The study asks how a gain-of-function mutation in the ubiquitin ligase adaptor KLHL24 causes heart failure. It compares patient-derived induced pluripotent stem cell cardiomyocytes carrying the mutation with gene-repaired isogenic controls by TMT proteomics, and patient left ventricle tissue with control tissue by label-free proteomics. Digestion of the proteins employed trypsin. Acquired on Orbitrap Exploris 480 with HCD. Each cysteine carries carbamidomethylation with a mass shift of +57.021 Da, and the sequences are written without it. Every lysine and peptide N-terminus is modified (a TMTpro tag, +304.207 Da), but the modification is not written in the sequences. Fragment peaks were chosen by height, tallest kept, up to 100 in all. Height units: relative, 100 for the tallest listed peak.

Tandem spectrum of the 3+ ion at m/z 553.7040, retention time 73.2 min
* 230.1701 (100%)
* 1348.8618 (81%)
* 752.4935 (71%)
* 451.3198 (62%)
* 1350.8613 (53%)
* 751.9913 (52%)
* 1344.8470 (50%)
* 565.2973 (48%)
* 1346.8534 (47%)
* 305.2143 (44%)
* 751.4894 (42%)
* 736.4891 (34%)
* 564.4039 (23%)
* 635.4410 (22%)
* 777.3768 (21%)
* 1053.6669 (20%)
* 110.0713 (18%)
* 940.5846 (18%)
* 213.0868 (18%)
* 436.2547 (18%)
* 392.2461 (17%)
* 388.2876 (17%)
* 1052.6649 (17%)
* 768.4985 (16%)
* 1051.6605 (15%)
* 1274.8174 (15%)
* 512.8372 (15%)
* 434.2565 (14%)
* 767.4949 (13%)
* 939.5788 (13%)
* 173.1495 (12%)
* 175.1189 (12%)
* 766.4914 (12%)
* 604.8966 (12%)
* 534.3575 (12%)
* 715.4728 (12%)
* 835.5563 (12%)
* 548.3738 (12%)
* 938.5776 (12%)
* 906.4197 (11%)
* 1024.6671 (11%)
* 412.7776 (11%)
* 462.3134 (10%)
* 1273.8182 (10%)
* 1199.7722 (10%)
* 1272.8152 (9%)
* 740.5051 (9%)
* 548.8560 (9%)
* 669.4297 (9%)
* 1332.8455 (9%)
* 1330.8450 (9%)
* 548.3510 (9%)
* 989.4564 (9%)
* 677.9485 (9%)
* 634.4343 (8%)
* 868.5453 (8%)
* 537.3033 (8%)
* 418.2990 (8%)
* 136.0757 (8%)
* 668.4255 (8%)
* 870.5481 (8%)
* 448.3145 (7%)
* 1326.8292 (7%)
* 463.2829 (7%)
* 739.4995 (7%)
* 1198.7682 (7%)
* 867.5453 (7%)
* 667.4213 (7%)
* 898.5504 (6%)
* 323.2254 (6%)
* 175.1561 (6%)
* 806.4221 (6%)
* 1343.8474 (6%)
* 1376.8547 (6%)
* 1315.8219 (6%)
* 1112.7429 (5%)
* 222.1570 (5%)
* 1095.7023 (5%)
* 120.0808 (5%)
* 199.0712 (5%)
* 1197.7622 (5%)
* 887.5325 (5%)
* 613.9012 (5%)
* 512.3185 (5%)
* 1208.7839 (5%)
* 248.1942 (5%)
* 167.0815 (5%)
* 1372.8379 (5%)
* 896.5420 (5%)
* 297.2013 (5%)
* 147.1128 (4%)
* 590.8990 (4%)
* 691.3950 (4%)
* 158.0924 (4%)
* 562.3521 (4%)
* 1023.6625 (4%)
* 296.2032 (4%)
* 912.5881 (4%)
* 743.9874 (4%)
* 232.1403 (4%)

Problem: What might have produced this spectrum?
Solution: SKVTAIK
ID confidence: almost certain
Runners-up: none

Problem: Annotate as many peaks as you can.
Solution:
305.2143 cleaved tag
392.2461 b1
412.7776 b2++
451.3198 y1
462.3134 b3++
512.8372 b4++
548.3510 b5++
548.8560 b5++ 13C
564.4039 y2
604.8966 b6++
634.4343 y6++
635.4410 y3
736.4891 y4
835.5563 y5
1024.6671 b4
1095.7023 b5
1208.7839 b6